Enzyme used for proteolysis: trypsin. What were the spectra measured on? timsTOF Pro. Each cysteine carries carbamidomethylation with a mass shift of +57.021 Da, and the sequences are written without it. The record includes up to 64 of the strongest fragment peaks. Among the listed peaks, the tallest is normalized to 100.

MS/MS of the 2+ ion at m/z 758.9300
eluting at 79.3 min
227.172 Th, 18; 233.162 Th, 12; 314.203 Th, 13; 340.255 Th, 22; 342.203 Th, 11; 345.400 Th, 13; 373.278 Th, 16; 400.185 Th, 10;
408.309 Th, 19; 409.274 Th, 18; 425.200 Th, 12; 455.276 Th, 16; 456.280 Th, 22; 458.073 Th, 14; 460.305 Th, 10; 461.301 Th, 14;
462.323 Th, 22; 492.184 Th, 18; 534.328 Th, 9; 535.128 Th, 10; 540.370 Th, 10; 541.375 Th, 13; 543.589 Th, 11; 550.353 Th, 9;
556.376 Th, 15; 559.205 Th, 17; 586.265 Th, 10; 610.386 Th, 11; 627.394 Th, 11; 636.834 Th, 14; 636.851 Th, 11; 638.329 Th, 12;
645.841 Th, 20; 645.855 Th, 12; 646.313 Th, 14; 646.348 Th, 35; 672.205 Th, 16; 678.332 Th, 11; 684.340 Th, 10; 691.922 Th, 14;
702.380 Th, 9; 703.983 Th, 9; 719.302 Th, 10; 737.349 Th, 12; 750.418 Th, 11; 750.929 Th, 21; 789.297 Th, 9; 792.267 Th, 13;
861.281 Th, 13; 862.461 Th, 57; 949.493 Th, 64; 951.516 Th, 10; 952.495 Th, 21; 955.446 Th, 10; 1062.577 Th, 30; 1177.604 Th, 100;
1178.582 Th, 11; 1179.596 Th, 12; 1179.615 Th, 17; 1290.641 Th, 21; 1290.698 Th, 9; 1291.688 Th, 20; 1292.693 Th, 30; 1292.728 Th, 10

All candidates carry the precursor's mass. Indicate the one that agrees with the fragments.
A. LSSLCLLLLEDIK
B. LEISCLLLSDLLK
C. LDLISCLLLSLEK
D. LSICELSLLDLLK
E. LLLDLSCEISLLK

E - LLLDLSCEISLLK.

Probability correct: 0.99
Fragment matches:
373.278,y3
460.305,y4
862.461,y7
949.493,y8
1062.577,y9
1177.604,y10
1290.698,y11
645.855,y11²⁺
702.380,y12²⁺
227.172,b2
340.255,b3
455.276,b4
556.376,y5-NH3
636.851,y11-H2O²⁺
550.353,b5-H2O
750.418,prec-NH3²⁺
314.203,int ISL